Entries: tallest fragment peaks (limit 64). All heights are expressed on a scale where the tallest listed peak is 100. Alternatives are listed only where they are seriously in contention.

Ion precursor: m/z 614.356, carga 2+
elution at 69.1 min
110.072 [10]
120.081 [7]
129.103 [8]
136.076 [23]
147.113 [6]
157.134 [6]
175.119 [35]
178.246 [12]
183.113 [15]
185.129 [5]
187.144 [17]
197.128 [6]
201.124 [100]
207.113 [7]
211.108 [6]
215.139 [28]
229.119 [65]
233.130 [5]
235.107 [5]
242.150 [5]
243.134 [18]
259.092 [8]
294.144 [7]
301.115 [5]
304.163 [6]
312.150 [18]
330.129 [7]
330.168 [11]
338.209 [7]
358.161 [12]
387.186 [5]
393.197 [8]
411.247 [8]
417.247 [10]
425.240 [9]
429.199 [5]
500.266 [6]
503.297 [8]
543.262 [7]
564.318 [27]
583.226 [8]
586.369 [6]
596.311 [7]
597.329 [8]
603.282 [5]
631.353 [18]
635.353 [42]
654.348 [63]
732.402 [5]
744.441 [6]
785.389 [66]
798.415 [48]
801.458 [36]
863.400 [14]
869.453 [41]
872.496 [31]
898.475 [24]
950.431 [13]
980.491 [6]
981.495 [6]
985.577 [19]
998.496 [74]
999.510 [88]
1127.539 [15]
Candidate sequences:
1. EILAGIQAGLSR	near certain, 99%
Molecular formula: C53H94N16O17
Theoretical neutral mass: 1226.6983 Da
Bonds covered: 7 of 11
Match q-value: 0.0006
What each peak is: y1 (175.119), y5 (503.297), y6 (631.353), y7 (744.441), y8 (801.458), y9 (872.496), y10 (985.577), b2 (243.134), b3-18 (338.209), a2 (215.139)
Probable co-eluting peptide: VEEAYAFLER (2+, m/z 613.81): b2 (229.119), y2 (304.163), b3 (358.161), y3 (417.247), b4 (429.199), y4 (564.318), y5 (635.353), y6 (798.415), y7 (869.453), y8 (998.496), y9 (1127.539)

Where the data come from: In terms of species, the sample is from Moorella thermoacetica ATCC 39073. Proteomics of the Moorella thermoacetica-CdS photosynthetic biohybrid system, aiming to clarify electron transport, CO2 fixation and energy production. Enzyme used for proteolysis: trypsin. Mass spectrometer Orbitrap Fusion Lumos, fragmentation HCD.